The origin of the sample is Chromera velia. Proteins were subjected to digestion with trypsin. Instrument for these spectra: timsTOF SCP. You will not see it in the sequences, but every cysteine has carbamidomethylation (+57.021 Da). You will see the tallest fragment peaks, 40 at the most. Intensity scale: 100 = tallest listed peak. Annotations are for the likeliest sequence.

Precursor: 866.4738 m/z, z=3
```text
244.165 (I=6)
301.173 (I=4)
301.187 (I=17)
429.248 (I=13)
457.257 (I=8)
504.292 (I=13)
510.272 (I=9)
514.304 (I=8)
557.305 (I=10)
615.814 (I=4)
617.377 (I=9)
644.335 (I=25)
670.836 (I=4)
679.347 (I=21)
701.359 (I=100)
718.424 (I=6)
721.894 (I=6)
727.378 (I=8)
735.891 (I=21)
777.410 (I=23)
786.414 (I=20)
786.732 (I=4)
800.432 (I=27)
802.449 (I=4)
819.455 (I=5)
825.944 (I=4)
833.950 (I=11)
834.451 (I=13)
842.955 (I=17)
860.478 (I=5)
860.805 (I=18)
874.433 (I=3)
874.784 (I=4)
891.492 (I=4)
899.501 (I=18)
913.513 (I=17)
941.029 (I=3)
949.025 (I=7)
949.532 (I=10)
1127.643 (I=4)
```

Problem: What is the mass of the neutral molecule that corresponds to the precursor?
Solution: Mass (neutral) 2596.400 Da, computed as (m/z − 1.00728) × 3.

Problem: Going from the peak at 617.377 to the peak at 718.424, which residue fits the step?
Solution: Observed 101.047, residue mass 101.048, matched to threonine (T).

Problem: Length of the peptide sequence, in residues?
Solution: Length: 24 residues.

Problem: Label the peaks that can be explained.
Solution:
  244.165 y2
  301.187 y3
  429.248 y4
  457.257 y9²⁺
  504.292 b4
  557.305 y5
  617.377 b5
  644.335 y6
  670.836 b12-NH3²⁺
  679.347 b12²⁺
  701.359 y7
  718.424 b6
  727.378 b13-NH3²⁺
  735.891 b13²⁺
  777.410 b14-H2O²⁺
  786.414 b14²⁺
  800.432 y8
  833.950 b15-H2O²⁺
  834.451 b15-NH3²⁺
  842.955 b15²⁺
  860.478 prec-H2O³⁺
  860.805 prec-NH3³⁺
  899.501 b16²⁺
  913.513 y9
  949.025 b17²⁺
  949.532 b17²⁺ M+1
  1127.643 y11

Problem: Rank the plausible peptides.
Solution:
1. TRFVLTNEGPNQLTILVGSQQGPK, probability 0.99

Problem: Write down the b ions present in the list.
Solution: b4, b5, b6, b12, b13, b14, b15, b16 and b17.

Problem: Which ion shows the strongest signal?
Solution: Identity of m/z 701.359: y7 - the last 7 residues (GSQQGPK), charge 1+.